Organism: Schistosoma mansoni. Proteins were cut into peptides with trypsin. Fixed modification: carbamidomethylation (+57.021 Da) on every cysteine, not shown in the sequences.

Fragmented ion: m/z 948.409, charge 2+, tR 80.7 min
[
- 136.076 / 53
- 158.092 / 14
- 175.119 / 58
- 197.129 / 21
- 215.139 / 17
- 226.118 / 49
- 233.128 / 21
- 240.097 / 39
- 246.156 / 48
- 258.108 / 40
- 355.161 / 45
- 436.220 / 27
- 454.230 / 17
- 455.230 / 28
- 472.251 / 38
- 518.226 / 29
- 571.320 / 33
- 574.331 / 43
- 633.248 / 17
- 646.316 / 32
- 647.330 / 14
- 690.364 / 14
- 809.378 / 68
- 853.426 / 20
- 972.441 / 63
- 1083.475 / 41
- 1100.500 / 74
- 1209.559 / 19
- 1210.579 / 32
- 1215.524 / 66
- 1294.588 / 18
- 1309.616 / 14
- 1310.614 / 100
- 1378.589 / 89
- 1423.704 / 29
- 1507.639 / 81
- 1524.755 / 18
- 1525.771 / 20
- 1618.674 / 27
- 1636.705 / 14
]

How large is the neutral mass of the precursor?
1894.803 Da, obtained as 2 × (m/z − 1.00728).

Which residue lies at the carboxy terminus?
It is arginine (R).

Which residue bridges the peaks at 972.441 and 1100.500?
The two peaks differ by 128.059; this matches glutamine (Q), residue mass 128.059.

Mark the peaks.
- 175.119: y1 +R
- 246.156: y2 +A
- 472.251: y4 +PE
- 646.316: y6 +SS
- 809.378: y7 +Y
- 972.441: y8 +Y
- 1100.500: y9 +Q
- 1215.524: y10 +D
- 1378.589: y11 +Y
- 1507.639: y12 +E
- 518.226: b4
- 158.092: y1-NH3
- 1083.475: y9-NH3
- 1618.674: y13-NH3
- 233.128: a2
- 226.118: int PQ
- 240.097: int QE-H2O
- 258.108: int QE
- 355.161: int PQE
- 633.248: int PQEYD
- 136.076: Imm-Y

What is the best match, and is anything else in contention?
* YPQEYDQYYSSPEAR, probability 99%